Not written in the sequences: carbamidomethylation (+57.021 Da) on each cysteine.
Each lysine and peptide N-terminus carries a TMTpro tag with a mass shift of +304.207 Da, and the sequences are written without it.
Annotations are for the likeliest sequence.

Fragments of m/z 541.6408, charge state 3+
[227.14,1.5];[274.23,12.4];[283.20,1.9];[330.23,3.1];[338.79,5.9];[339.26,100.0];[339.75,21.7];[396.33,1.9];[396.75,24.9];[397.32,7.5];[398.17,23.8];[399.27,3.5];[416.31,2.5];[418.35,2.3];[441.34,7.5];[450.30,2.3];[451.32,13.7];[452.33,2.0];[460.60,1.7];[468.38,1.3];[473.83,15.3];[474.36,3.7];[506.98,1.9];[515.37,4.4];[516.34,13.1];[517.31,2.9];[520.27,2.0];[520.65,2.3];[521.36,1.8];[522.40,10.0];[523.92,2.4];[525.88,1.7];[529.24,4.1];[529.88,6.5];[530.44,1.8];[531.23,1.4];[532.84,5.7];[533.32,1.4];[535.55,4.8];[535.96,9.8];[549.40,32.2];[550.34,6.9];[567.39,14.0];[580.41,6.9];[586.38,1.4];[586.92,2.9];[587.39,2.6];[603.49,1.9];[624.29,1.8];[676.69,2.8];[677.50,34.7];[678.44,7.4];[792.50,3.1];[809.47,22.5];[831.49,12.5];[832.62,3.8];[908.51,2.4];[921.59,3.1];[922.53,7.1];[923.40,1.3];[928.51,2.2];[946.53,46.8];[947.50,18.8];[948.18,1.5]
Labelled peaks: 451.32 y1, 580.41 y2, 677.50 y3, 339.26 y3²⁺, 792.50 y4, 396.75 y4²⁺, 418.35 b1, 549.40 b2, 831.49 b5, 416.31 b5²⁺, 946.53 b6, 473.83 b6²⁺, 522.40 b7²⁺, 586.92 b8²⁺, 928.51 b6-H2O, 535.96 precursor-H2O³⁺, 452.33 y1 13C, 550.34 b2 13C, 678.44 y3 13C, 832.62 b5 13C, 947.50 b6 13C
Proposed sequence: LMPGQDPEK
Est. probability: 99%
Mods: only the fixed ones | Formula: C59[13C]14H121N13[15N]4O21S | Error: +0.7 ppm | Bond coverage: 6 of 8 | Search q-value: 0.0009 | From protein: Peptidyl-prolyl cis-trans isomerase FKBP10 (FKBP10, Q96AY3) | Taxon: Homo sapiens | Order not fixed by the main ion series: P3-Q5

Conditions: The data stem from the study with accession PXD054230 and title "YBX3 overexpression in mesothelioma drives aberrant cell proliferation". The origin of the sample is Homo sapiens. Experimental condition: material: cultured cells; extract: OOPS interface (RNA-bound proteins); mixed conditions: mesothelioma patient-derived cell lines 7T, 8T, 13T and healthy primary control cells. Protease for the digest: trypsin. For these measurements the instrument was Orbitrap Fusion Lumos and fragmentation was done by CID. Fragments were measured at unit resolution, so match them within 0.5 m/z.